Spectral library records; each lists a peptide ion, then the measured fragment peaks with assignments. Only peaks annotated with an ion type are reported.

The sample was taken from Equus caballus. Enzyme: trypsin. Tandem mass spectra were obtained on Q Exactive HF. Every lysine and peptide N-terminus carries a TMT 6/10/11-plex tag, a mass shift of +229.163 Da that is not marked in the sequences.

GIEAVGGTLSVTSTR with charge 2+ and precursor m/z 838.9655
112.087 7 immonium R-NH3
157.108 5 y1-H2O
158.092 16 y1-NH3
161.092 4 internal TS-CO
171.076 6 internal TS-H2O
175.119 67 y1
189.087 6 internal TS
201.123 6 internal LS
230.170 71 tag ion
259.140 20 y2-NH3
259.196 12 a1
270.145 5 internal SVT-H2O
276.166 13 y2
287.191 75 b1
288.155 4 internal SVT
346.171 12 y3-NH3
363.198 12 y3
372.280 70 a2
400.275 57 b2
447.219 15 y4-NH3
464.245 12 y4
501.323 23 a3
529.318 97 b3
563.314 7 y5
572.361 15 a4
600.355 100 b4
650.346 13 y6
671.429 14 a5
699.423 70 b5
756.444 21 b6
763.431 9 y7
813.467 19 b7
829.967 38 parent-H2O^2+
886.519 6 a8
896.507 11 b8-H2O
914.513 41 b8
921.500 16 y9
960.513 4 y10-H2O
978.520 77 y10
1009.587 6 b9-H2O
1027.597 16 b9
1077.588 37 y11
1086.632 5 a10
1096.620 22 b10-H2O
1114.629 34 b10
1130.613 4 y12-H2O
1148.626 67 y12
1195.686 9 b11-H2O
1213.699 9 b11
1259.656 7 y13-H2O
1277.670 54 y13
1314.744 9 b12
1390.755 14 y14
Reliability: 99%